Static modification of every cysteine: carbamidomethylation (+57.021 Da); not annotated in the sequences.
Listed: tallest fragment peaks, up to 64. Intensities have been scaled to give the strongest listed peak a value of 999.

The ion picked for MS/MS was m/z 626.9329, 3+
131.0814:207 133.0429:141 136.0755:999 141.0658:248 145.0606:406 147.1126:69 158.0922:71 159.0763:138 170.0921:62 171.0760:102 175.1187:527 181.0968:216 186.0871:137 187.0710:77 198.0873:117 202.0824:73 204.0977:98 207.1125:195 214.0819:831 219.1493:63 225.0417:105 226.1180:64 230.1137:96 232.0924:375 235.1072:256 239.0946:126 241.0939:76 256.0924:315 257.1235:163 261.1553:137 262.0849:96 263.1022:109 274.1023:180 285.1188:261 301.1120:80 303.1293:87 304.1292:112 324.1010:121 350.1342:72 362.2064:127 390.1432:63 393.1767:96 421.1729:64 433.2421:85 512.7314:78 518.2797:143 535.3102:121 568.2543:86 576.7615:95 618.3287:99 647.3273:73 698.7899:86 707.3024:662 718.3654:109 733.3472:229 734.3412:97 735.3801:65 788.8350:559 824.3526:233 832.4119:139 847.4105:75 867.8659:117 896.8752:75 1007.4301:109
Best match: SGSAYCTQCEAEGFRR
Assignment confidence: 99%
Modified residues: only the fixed ones
Calculated monoisotopic mass: 1877.7785 Da
Error: -0.9 ppm
Share of listed intensity explained: 69%
Measured neutral mass: 1877.777 Da
Stretches of unproven order: S1-G2, C6-T7, C9-E12, G13-R15
Annotated peaks: 175.1187 (y1); 535.3102 (y4); 512.7314 (y8^2); 576.7615 (y9^2); 707.3024 (y11^2); 788.8350 (y12^2); 824.3526 (y13^2); 867.8659 (y14^2); 145.0606 (b2); 232.0924 (b3); 303.1293 (b4); 158.0922 (y1-17); 518.2797 (y4-17); 647.3273 (y5-17); 718.3654 (y6-17); 847.4105 (y7-17); 1007.4301 (y8-17); 568.2543 (y9-17^2); 698.7899 (y11-17^2); 214.0819 (b3-18); 285.1188 (b4-18); 204.0977 (a3); 131.0814 (internal SA-28); 141.0658 (internal SA-18); 159.0763 (internal SA); 187.0710 (internal EG); 207.1125 (internal AY-28); 230.1137 (internal TQ); 235.1072 (internal AY); 262.0849 (internal CT); 324.1010 (internal YC); 390.1432 (internal CTQ); 133.0429 (immonium C(cam)); 136.0755 (immonium Y)

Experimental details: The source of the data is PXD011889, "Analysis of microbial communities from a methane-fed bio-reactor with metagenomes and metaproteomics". The sample: organism: bioreactor microbial community (Methylocystis, Pseudoxanthomonas, Meiothermus); treatment: methane with selenate as electron acceptor. Proteins were digested with trypsin. Instrument: Q Exactive Plus; fragmentation: HCD.